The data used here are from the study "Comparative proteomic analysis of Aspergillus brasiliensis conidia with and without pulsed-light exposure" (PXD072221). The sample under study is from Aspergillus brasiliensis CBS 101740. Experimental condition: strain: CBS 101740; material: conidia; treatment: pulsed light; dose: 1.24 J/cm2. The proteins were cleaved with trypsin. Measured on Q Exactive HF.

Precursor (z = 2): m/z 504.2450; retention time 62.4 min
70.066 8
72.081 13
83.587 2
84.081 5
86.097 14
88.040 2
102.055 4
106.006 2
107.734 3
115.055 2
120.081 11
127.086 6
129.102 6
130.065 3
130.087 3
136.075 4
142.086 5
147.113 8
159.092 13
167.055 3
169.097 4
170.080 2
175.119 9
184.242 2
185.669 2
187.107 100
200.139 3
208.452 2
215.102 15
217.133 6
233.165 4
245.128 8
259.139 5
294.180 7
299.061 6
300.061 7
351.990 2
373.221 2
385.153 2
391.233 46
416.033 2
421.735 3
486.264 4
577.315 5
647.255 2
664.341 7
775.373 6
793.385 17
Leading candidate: DVESWPFK - very strong
Molecular formula: C48H66N10O14
Mass error: -0.5 ppm
Explained intensity: 74%
Backbone bonds with an ion: 6 of 7
Species: Aspergillus brasiliensis
Neutral mass: 1006.475 Da
Order taken from the database: D1-V2
Fragment matches:
- 147.113: y(1)
- 294.180: y(2)
- 391.233: y(3)
- 577.315: y(4)
- 664.341: y(5)
- 793.385: y(6)
- 215.102: b(2)
- 129.102: y(1)-H2O
- 130.087: y(1)-NH3
- 373.221: y(3)-H2O
- 775.373: y(6)-H2O
- 88.040: a(1)
- 187.107: a(2)
- 217.133: int. PF-CO
- 245.128: int. PF
- 70.066: Imm-P
- 72.081: Imm-V
- 84.081: Imm-K-NH3
- 102.055: Imm-E
- 120.081: Imm-F
- 159.092: Imm-W